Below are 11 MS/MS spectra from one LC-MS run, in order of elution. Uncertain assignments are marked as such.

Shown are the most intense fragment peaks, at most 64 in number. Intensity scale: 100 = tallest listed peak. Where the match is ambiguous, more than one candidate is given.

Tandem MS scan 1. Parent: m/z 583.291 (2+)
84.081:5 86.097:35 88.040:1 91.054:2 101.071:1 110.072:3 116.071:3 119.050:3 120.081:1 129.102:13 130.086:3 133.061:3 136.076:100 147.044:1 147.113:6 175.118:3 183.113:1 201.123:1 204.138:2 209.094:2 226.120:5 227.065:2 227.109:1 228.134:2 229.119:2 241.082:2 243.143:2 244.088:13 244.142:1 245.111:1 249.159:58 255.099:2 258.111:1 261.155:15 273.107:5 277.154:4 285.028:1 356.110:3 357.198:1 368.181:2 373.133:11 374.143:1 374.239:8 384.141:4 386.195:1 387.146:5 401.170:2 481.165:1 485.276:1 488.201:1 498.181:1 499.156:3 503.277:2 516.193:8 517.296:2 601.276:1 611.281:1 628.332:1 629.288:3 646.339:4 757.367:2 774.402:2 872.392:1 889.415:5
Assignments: 147.11 -> y(1) +K | 261.16 -> y(2) +N | 374.24 -> y(3) +L | 503.28 -> y(4) +E | 646.34 -> y(5) +E[Methyl] | 774.40 -> y(6) +Q | 889.42 -> y(7) +D | 277.15 -> b(2) +YI | 129.10 -> y(1)-H2O | 130.09 -> y(1)-NH3 | 485.28 -> y(4)-H2O | 243.14 -> y(4)-H2O^2 | 628.33 -> y(5)-H2O | 757.37 -> y(6)-NH3 | 872.39 -> y(7)-NH3 | 249.16 -> a(2) | 201.12 -> ID-CO internal | 228.13 -> LN internal | 229.12 -> ID internal | 245.11 -> E[Methyl]E-CO internal | 255.10 -> E[Methyl]E-H2O internal | 273.11 -> E[Methyl]E internal | 516.19 -> DQE[Methyl]E internal | 84.08 -> immonium K-NH3 | 86.10 -> immonium L/I | 88.04 -> immonium D | 101.07 -> immonium Q | 136.08 -> immonium Y
Candidate: YIDQE[Methyl]ELNK
Conf.: 0.50
Other candidates: YIDQEE[Methyl]LNK (0.40)
The fragments leave the site open.

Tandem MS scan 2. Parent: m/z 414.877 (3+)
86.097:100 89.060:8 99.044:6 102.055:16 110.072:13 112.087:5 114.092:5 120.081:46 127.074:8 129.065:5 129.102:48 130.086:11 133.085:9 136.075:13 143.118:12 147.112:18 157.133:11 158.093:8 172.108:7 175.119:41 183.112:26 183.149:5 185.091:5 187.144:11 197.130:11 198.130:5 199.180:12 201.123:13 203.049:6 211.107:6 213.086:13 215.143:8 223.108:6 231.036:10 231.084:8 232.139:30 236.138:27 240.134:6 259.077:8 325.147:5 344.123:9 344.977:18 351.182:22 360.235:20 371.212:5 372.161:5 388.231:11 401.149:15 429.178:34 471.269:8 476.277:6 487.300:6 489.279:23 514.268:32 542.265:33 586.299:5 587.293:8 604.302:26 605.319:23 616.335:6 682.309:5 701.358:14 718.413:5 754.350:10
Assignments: 175.12 -> y(1) +R | 232.14 -> y(2) +G | 360.24 -> y(3) +K | 489.28 -> y(4) +E | 604.30 -> y(5) +D | 701.36 -> y(6) +P | 351.18 -> y(6)^2 | 259.08 -> b(2) +M[Oxidation]E[Dehydrated] | 372.16 -> b(3) +I | 429.18 -> b(4) +G | 542.27 -> b(5) +L | 754.35 -> b(7) +PD | 158.09 -> y(1)-NH3 | 172.11 -> y(3)-NH3^2 | 471.27 -> y(4)-H2O | 236.14 -> y(4)-H2O^2 | 586.30 -> y(5)-H2O | 231.08 -> a(2) | 514.27 -> a(5) | 185.09 -> PD-CO internal | 213.09 -> PD internal | 86.10 -> immonium L/I | 102.06 -> immonium E | 112.09 -> immonium R-NH3
Candidate: M[Oxidation]E[Dehydrated]IGLPDEKGR
Conf.: 0.90
Other candidates: none found
Cleavages seen: 9 of 10
Taxon: Mus musculus

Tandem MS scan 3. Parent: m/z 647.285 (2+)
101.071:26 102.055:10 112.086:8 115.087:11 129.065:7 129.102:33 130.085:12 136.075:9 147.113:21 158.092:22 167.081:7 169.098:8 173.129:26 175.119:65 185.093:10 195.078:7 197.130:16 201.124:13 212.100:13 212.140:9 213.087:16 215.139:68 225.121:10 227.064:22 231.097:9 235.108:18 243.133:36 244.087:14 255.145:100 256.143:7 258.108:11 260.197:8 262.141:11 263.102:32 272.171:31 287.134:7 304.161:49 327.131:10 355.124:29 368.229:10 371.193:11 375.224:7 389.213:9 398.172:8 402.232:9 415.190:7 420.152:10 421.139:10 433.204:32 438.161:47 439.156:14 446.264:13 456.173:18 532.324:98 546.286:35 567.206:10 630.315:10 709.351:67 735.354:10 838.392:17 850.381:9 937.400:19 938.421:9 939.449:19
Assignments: 175.12 -> y(1) +R | 304.16 -> y(2) +E | 433.20 -> y(3) +E | 546.29 -> y(4) +L | 709.35 -> y(5) +Y | 838.39 -> y(6) +E | 939.45 -> y(7) +T | 227.06 -> b(2) +[Glu->pyro-Glu]-ED | 355.12 -> b(3) +Q | 456.17 -> b(4) +T | 158.09 -> y(1)-NH3 | 287.13 -> y(2)-NH3 | 415.19 -> y(3)-H2O | 438.16 -> b(4)-H2O | 567.21 -> b(5)-H2O | 327.13 -> a(3) | 101.07 -> immonium Q | 102.06 -> immonium E | 112.09 -> immonium R-NH3 | 136.08 -> immonium Y
Candidate: [Glu->pyro-Glu]-EDQTEYLEER
Conf.: 0.75
Other candidates: none found

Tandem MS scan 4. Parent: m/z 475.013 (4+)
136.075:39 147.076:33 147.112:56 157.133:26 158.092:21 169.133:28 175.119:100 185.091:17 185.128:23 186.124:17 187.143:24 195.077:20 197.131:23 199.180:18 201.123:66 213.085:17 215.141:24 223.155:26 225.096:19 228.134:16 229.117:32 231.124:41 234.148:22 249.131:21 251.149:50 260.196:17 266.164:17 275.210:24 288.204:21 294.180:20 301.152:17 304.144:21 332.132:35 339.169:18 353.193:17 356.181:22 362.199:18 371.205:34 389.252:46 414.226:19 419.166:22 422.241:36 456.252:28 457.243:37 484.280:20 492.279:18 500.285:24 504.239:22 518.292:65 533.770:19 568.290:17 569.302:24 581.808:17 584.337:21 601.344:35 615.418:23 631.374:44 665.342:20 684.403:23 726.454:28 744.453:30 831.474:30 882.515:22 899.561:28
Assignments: 175.12 -> y(1) +R | 288.20 -> y(2) +L | 389.25 -> y(3) +T | 518.29 -> y(4) +E | 631.37 -> y(5) +I | 744.45 -> y(6) +I | 581.81 -> y(10)^2 | 266.16 -> b(2) +KH | 533.77 -> b(9)^2 | 356.18 -> b(9)^3 | 158.09 -> y(1)-NH3 | 186.12 -> y(3)-H2O^2 | 500.29 -> y(4)-H2O | 726.45 -> y(6)-H2O | 249.13 -> b(2)-NH3 | 568.29 -> b(10)-H2O^2 | 332.13 -> PD[Dehydrated]H internal | 419.17 -> PD[Dehydrated]HS internal
Candidate: KHLEINPD[Dehydrated]HSIIETLR
Conf.: 0.70
Other candidates: KHLEINPDHS[Dehydrated]IIETLR (0.10); KHLE[Dehydrated]INPDHSIIETLR (0.05)
The fragments leave the site open.
Taxon: Mus musculus

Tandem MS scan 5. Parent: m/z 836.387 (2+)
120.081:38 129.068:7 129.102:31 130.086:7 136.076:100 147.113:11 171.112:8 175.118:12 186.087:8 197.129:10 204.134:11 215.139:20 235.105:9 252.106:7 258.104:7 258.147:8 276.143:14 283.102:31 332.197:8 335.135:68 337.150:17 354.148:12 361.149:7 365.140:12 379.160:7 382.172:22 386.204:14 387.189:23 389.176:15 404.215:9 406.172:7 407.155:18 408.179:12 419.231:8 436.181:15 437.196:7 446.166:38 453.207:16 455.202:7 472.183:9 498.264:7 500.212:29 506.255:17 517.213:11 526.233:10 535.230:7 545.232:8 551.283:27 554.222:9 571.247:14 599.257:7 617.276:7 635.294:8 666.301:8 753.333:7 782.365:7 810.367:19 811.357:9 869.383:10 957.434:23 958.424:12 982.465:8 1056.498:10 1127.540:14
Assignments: 147.11 -> y(1) +K | 404.22 -> y(3) +QE | 551.28 -> y(4) +F | 666.30 -> y(5) +D | 753.33 -> y(6) +S | 810.37 -> y(7) +G | 957.43 -> y(8) +F | 1056.50 -> y(9) +V | 1127.54 -> y(10) +A | 446.17 -> b(4) | 545.23 -> b(5) +V | 129.10 -> y(1)-H2O | 130.09 -> y(1)-NH3 | 258.15 -> y(2)-H2O | 386.20 -> y(3)-H2O | 387.19 -> y(3)-NH3 | 283.10 -> D[Dehydrated]GQ internal | 382.17 -> D[Dehydrated]GQV internal | 407.16 -> FGSD internal | 120.08 -> immonium F | 136.08 -> immonium Y
Candidate: YD[Dehydrated]GQVAVFGSDFQEK
Conf.: 0.85
Other candidates: none found
Cleavages seen: 10 of 14
Taxon: Mus musculus

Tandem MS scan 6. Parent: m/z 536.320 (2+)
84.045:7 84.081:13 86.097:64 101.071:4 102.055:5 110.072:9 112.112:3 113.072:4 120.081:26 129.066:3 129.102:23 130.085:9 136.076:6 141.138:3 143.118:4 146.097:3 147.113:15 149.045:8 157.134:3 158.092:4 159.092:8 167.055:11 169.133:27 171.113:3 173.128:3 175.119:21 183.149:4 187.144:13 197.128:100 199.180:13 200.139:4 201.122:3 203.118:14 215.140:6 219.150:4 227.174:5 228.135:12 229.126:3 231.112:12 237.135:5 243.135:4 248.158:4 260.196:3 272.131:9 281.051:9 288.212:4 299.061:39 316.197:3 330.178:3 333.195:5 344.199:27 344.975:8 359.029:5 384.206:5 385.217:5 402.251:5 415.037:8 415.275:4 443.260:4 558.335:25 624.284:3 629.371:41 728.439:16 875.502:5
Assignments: 175.12 -> y(1) +R | 558.34 -> y(5) | 629.37 -> y(6) +A | 728.44 -> y(7) +V | 875.50 -> y(8) +F | 197.13 -> b(2) +[Delta:H(2)C(2)]-LG | 344.20 -> b(3) +F | 443.26 -> b(4) +V | 158.09 -> y(1)-NH3 | 272.13 -> y(2)-NH3 | 385.22 -> y(3)-NH3 | 112.11 -> a(1) | 169.13 -> a(2) | 316.20 -> a(3) | 101.07 -> AG-CO internal | 129.07 -> AG internal | 143.12 -> VA-CO internal | 171.11 -> VA internal | 200.14 -> IN-CO internal | 228.14 -> IN internal | 86.10 -> immonium L/I | 120.08 -> immonium F
Candidate: [Delta:H(2)C(2)]-LGFVAGVINR
Conf.: 0.85
Other candidates: none found
Cleavages seen: 5 of 9
Taxon: Mus musculus

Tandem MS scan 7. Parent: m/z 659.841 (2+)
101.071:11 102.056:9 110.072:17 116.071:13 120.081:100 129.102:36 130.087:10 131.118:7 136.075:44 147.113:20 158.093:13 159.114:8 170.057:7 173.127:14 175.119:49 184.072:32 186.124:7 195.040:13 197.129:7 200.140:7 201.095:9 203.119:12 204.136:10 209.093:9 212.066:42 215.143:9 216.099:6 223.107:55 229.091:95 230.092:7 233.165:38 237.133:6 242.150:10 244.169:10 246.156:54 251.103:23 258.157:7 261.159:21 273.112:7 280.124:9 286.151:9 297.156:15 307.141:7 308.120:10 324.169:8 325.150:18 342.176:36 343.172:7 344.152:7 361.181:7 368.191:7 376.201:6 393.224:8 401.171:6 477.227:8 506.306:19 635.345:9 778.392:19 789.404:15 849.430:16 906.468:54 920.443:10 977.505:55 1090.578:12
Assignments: 175.12 -> y(1) +R | 246.16 -> y(2) +A | 393.22 -> y(3) +F | 506.31 -> y(4) +L | 635.35 -> y(5) +E | 849.43 -> y(7) +AE[Methyl] | 906.47 -> y(8) +G | 977.51 -> y(9) +A | 1090.58 -> y(10) +L | 229.09 -> b(2) +NN | 342.18 -> b(3) +L | 158.09 -> y(1)-NH3 | 376.20 -> y(3)-NH3 | 212.07 -> b(2)-NH3 | 324.17 -> b(3)-H2O | 325.15 -> b(3)-NH3 | 201.10 -> a(2) | 233.17 -> LF-CO internal | 242.15 -> LAG internal | 261.16 -> LF internal | 102.06 -> immonium E | 120.08 -> immonium F | 230.09 -> b(2) iso1
Candidate: NNLAGAE[Methyl]ELFAR
Conf.: 0.80
Other candidates: NNLAGAEE[Methyl]LFAR (0.05)
The fragments leave the site open.

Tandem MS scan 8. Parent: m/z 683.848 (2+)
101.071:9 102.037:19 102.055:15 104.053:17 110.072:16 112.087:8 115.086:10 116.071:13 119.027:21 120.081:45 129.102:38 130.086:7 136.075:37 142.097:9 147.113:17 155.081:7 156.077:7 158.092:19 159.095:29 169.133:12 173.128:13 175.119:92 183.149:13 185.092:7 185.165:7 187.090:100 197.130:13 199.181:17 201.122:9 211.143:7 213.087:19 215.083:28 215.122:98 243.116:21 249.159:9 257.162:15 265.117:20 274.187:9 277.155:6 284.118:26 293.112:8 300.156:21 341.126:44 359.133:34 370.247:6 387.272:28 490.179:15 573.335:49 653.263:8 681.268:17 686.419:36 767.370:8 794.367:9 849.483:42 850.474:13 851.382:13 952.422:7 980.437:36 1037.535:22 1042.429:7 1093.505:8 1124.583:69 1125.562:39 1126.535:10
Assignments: -
Candidate: no reliable match

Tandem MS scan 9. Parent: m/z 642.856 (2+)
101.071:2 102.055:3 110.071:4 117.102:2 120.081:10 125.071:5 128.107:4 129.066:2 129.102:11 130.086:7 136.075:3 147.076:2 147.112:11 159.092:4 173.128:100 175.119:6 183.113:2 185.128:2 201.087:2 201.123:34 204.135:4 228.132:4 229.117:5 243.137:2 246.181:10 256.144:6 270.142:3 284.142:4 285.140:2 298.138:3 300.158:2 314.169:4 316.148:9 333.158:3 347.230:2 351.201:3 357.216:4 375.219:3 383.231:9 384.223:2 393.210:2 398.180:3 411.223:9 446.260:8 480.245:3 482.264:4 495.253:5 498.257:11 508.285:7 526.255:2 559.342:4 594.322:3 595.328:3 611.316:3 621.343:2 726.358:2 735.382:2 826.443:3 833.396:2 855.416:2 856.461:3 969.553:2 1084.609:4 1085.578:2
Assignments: 147.11 -> y(1) +K | 246.18 -> y(2) +V | 375.22 -> y(3) +E | 446.26 -> y(4) +A | 559.34 -> y(5) +I | 856.46 -> y(8) +D[Dehydrated]SI | 969.55 -> y(9) +L | 1084.61 -> y(10) +D | 201.12 -> b(2) +SL | 316.15 -> b(3) +D | 526.26 -> b(5) +LD[Dehydrated] | 726.36 -> b(7) +SI | 129.10 -> y(1)-H2O | 130.09 -> y(1)-NH3 | 357.22 -> y(3)-H2O | 183.11 -> b(2)-H2O | 298.14 -> b(3)-H2O | 411.22 -> b(4)-H2O | 173.13 -> a(2) | 498.26 -> a(5) | 185.13 -> IA internal | 201.09 -> AE internal | 229.12 -> LD internal | 314.17 -> IAE internal | 102.06 -> immonium E
Candidate: SLDLD[Dehydrated]SIIAEVK
Conf.: 0.60
Other candidates: SLDLDS[Dehydrated]IIAEVK (0.15); SLD[Dehydrated]LDSIIAEVK (0.05)
The fragments leave the site open.

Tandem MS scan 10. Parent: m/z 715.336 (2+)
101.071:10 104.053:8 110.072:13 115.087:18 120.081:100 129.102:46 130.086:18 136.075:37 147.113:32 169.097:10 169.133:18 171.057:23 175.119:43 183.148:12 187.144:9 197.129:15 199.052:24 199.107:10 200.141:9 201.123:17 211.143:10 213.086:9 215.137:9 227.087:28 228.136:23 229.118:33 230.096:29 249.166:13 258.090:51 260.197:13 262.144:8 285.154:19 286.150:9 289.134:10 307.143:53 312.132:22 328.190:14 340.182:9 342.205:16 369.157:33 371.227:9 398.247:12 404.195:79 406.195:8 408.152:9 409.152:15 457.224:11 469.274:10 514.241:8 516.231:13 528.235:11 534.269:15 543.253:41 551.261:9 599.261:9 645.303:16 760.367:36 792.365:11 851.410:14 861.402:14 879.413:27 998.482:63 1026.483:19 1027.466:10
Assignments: 147.11 -> y(1) +K | 307.14 -> y(2) +C[Carbamidomethyl] | 404.20 -> y(3) +P | 551.26 -> y(4) +F | 645.30 -> b(6) | 792.37 -> b(7) +F | 879.41 -> b(8) +S | 1026.48 -> b(9) +F | 129.10 -> y(1)-H2O | 130.09 -> y(1)-NH3 | 289.13 -> y(2)-H2O | 528.24 -> y(9)-NH3^2 | 227.09 -> b(2)-H2O | 861.40 -> b(8)-H2O | 851.41 -> a(8) | 998.48 -> a(9) | 104.05 -> immonium M | 120.08 -> immonium F
Candidate: M[Oxidation]PLGFT[Dehydrated]FSFPC[Carbamidomethyl]K
Conf.: 0.45
Other candidates: M[Oxidation]PLGFTFS[Dehydrated]FPC[Carbamidomethyl]K (0.30)
The fragments leave the site open.

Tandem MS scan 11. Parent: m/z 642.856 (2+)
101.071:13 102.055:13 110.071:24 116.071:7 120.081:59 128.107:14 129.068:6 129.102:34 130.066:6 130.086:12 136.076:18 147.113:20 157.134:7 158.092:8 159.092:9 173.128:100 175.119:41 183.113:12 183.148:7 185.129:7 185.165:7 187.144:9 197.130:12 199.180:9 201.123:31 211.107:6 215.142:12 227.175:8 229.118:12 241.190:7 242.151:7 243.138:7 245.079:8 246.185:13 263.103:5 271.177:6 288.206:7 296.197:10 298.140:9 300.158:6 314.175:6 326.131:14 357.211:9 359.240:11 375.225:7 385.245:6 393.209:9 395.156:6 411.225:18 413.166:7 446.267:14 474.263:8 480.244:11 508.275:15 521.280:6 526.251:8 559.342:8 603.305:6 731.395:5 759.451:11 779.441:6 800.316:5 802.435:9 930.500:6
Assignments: 147.11 -> y(1) +K | 246.19 -> y(2) +V | 375.23 -> y(3) +E | 446.27 -> y(4) +A | 559.34 -> y(5) +I | 759.45 -> y(7) +SI | 201.12 -> b(2) +SL | 298.14 -> b(3) +D[Dehydrated] | 411.23 -> b(4) +L | 526.25 -> b(5) +D | 129.10 -> y(1)-H2O | 130.09 -> y(1)-NH3 | 357.21 -> y(3)-H2O | 183.11 -> b(2)-H2O | 393.21 -> b(4)-H2O | 173.13 -> a(2) | 300.16 -> AEV internal | 385.25 -> SIIA internal | 413.17 -> D[Dehydrated]LDS internal | 102.06 -> immonium E
Candidate: SLD[Dehydrated]LDSIIAEVK
Conf.: 0.80
Other candidates: SLDLD[Dehydrated]SIIAEVK (0.05)
The fragments leave the site open.

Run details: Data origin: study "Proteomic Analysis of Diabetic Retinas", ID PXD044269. The sample originates from Mus musculus. The study asks how diabetes changes the retinal proteome and O-glycoproteome in mice. Retinas from streptozotocin-induced diabetic and vehicle-treated control mice were taken 12 weeks after injection and analysed by global GeLC-MS/MS proteomics, with a separate O-glycan enriched workflow. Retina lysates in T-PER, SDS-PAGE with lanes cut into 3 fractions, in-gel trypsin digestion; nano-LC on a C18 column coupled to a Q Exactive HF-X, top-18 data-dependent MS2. Sample conditions: strain: C57BL/6J; material: retina; extract: global proteome (no glycan enrichment). Digestion: trypsin. Spectra were acquired by HCD fragmentation.